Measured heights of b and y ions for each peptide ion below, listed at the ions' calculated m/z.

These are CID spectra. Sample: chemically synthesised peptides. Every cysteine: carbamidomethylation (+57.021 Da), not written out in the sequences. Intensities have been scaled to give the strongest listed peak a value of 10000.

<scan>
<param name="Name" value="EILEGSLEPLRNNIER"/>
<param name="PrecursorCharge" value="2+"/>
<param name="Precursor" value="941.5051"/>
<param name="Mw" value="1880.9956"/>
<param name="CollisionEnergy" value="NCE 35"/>
<moz>304.162 356.218 417.246 485.261 506.288 531.289 542.282 570.810 619.343 627.352 629.314 645.331 670.868 676.364 699.378 742.398 763.900 789.928 801.433 820.442 854.449 871.441 876.984 914.517 1011.569 1081.578 1140.612 1237.679 1253.696 1340.728 1351.722 1397.750 1465.765 1526.792 1578.849 1707.891 1752.960</moz>
<abundance>109 133 221 149 2935 337 118 280 51 586 525 1210 260 111 10000 376 602 114 140 839 290 478 5469 490 2991 261 123 969 85 47 361 87 423 33 640 3157 10</abundance>
<ann>"y2+" "b3+" "y3+" "b4+" "y8++" "y4+" "b5+" "y9++" "b11++" "y10++" "b6+" "y5+" "y11++" "b12++" "y12++" "b7+" "y13++" "b14++" "y6+" "y14++" "b15++" "b8+" "y15++" "y7+" "y8+" "b10+" "y9+" "b11+" "y10+" "y11+" "b12+" "y12+" "b13+" "y13+" "b14+" "b15+" "y15+"</ann>
</scan>

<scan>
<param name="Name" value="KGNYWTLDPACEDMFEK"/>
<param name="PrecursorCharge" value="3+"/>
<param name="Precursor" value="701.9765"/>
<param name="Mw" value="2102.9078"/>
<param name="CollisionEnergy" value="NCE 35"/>
<moz>212.116 232.119 276.155 300.167 325.158 335.149 375.682 423.224 432.224 463.230 479.686 489.738 515.204 538.264 554.264 563.731 573.783 621.244 649.309 653.798 669.291 718.319 728.310 750.357 775.833 798.334 821.350 841.353 863.441 914.887 958.365 978.468 979.408 988.414 1029.402 1075.521 1126.454 1146.558 1241.481 1306.589 1354.565</moz>
<abundance>235 154 203 96 950 27 206 881 304 535 1455 1135 383 1818 671 10000 2371 2996 1302 2263 2389 645 967 657 757 1914 402 792 1504 1761 3030 4541 6865 273 687 140 1854 1041 416 66 74</abundance>
<ann>"y3++" "b4++" "y2+" "b3+" "b5++" "y5++" "b6++" "y3+" "b7++" "b4+" "y7++" "b8++" "y8++" "b9++" "y4+" "y9++" "b10++" "y10++" "b5+" "b11++" "y5+" "b12++" "y12++" "b6+" "b13++" "y6+" "y13++" "b14++" "b7+" "b15++" "y7+" "b8+" "b16++" "y16++" "y8+" "b9+" "y9+" "b10+" "y10+" "b11+" "y11+"</ann>
</scan>

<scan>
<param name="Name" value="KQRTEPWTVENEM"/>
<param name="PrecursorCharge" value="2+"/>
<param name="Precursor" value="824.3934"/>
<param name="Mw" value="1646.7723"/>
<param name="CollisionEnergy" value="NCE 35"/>
<moz>257.161 279.101 393.144 413.262 463.746 514.270 514.310 522.186 563.804 621.255 628.325 643.352 685.347 696.317 722.303 740.405 749.868 760.346 908.382 926.484 1005.435 1027.532 1126.600 1134.477 1235.525 1255.643 1369.686 1391.626 1498.729 1519.685</moz>
<abundance>42 93 699 270 62 584 584 403 791 559 1028 4302 2666 162 514 1215 10000 1947 158 2499 3062 834 3818 180 102 1953 206 417 32 313</abundance>
<ann>"b2+" "y2+" "y3+" "b3+" "b7++" "b8++" "b4+" "y4+" "b9++" "y5+" "b10++" "b5+" "b11++" "y11++" "y6+" "b6+" "b12++" "y12++" "y7+" "b7+" "y8+" "b8+" "b9+" "y9+" "y10+" "b10+" "b11+" "y11+" "b12+" "y12+"</ann>
</scan>

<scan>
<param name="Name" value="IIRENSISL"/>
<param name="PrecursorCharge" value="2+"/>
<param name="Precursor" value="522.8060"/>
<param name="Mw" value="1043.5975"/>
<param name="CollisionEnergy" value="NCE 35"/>
<moz>219.134 227.175 332.218 357.201 383.277 413.743 419.250 457.259 466.264 512.319 533.293 626.362 662.336 713.394 818.437 826.478 913.510 931.521</moz>
<abundance>6143 566 388 369 1854 648 369 3730 1429 383 64 917 884 1285 2756 10000 999 308</abundance>
<ann>"y2+" "b2+" "y3+" "b6++" "b3+" "b7++" "y4+" "b8++" "y8++" "b4+" "y5+" "b5+" "y6+" "b6+" "y7+" "b7+" "b8+" "y8+"</ann>
</scan>

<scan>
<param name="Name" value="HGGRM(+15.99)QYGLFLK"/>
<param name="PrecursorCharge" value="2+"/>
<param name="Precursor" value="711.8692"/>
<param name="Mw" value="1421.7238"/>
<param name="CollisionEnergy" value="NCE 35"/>
<moz>252.109 260.197 342.156 370.721 407.265 408.210 423.687 452.198 508.740 520.349 555.246 577.371 582.274 586.318 614.829 638.816 643.340 740.434 846.368 868.493 903.389 1015.528 1016.473 1163.542 1228.651 1276.625 1285.672</moz>
<abundance>35 739 105 12 1200 568 223 385 2595 247 348 1290 7251 95 465 10000 2554 538 765 152 210 246 2189 1624 543 675 151</abundance>
<ann>"b3+" "y2+" "b6++" "y6++" "y3+" "b4+" "b7++" "b8++" "b9++" "y4+" "b5+" "y5+" "b10++" "y9++" "y10++" "b11++" "y11++" "y6+" "b7+" "y7+" "b8+" "y8+" "b9+" "b10+" "y10+" "b11+" "y11+"</ann>
</scan>

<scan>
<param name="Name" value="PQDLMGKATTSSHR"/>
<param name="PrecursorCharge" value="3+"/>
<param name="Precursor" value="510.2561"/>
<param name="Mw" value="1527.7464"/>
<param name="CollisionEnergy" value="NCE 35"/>
<moz>175.119 200.109 226.119 294.148 312.178 341.146 344.672 380.191 399.210 421.215 444.238 454.230 471.739 472.749 486.242 522.263 538.269 585.270 587.290 594.811 609.295 642.292 652.325 677.825 688.337 716.354 759.374 770.387 841.424 887.469 942.471 944.491</moz>
<abundance>446 43 1172 246 283 1472 238 745 605 812 408 909 549 1394 1975 69 1218 852 2456 1993 201 406 10000 762 1975 3174 1488 762 148 59 32 83</abundance>
<ann>"y1+" "y3++" "b2+" "y5++" "y2+" "b3+" "y6++" "y7++" "y3+" "b8++" "y8++" "b4+" "b9++" "y9++" "y4+" "b10++" "y10++" "b5+" "y5+" "y11++" "b12++" "b6+" "y12++" "b13++" "y6+" "y13++" "y7+" "b7+" "b8+" "y8+" "b9+" "y9+"</ann>
</scan>

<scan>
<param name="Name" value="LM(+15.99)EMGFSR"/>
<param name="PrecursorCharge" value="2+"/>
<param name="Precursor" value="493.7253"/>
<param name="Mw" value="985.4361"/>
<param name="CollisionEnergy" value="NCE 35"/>
<moz>175.119 261.127 262.151 299.144 363.666 390.169 409.219 437.183 466.241 521.210 578.231 597.281 725.300 726.324 812.332 873.359</moz>
<abundance>90 1680 732 9 17 1301 418 2164 2732 718 137 2568 316 10000 72 602</abundance>
<ann>"y1+" "b2+" "y2+" "y5++" "y6++" "b3+" "y3+" "y7++" "y4+" "b4+" "b5+" "y5+" "b6+" "y6+" "b7+" "y7+"</ann>
</scan>

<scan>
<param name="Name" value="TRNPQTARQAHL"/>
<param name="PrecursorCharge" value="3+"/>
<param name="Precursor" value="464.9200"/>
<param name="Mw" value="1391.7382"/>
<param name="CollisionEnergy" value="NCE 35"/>
<moz>132.102 234.632 235.130 258.156 269.161 299.159 312.682 340.198 348.201 349.683 372.199 385.201 398.725 469.252 511.281 527.281 562.800 568.302 597.310 624.358 631.329 646.353 695.395 698.358 769.395 796.442 924.501 925.496 1053.555 1124.592</moz>
<abundance>5 202 202 185 846 462 65 315 154 198 868 187 756 14 772 1071 10000 825 358 292 8671 8 330 57 62 369 14 42 14 24</abundance>
<ann>"y1+" "y4++" "b4++" "b2+" "y2+" "b5++" "y5++" "y3+" "y6++" "b6++" "b3+" "b7++" "y7++" "b4+" "y9++" "b9++" "b10++" "y10++" "b5+" "y5+" "b11++" "y11++" "y6+" "b6+" "b7+" "y7+" "y8+" "b8+" "b9+" "b10+"</ann>
</scan>